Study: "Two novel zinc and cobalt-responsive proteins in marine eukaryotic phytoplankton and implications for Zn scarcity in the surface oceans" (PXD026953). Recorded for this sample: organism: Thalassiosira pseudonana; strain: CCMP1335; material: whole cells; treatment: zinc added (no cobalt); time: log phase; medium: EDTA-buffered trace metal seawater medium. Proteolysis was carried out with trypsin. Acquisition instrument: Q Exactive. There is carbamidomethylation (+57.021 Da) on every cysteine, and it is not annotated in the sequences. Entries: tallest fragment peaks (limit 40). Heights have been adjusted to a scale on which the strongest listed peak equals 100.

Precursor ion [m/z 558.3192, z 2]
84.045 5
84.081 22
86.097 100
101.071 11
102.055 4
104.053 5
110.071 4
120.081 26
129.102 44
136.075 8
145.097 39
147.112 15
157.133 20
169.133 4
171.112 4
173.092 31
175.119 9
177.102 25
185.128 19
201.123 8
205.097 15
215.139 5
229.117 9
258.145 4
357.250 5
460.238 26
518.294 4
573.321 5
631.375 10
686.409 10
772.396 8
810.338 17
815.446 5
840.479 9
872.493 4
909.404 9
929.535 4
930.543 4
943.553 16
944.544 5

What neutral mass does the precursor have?
1114.624 Da, found by subtracting 1.00728 from the m/z and multiplying the difference by 2.

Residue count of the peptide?
The peptide has 11 residues.

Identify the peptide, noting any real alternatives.
TASGILLPTDK (prob. 99%)

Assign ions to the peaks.
84.081: imm(K-NH3), 86.097: imm(L/I), 129.102: y1-H2O, 145.097: a2, 147.112: y1, 171.112: GI internal, 173.092: b2, 258.145: SGI internal, 460.238: y4, 573.321: y5, 686.409: y6, 943.553: y9

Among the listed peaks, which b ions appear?
b2.

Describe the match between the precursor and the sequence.
Calculation gives m/z 558.3190, hence an error of +0.4 ppm.

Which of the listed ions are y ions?
y1, y4, y5, y6 and y9.

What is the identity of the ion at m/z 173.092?
m/z 173.092 = b2; the first 2 residues (TA), charge 1+.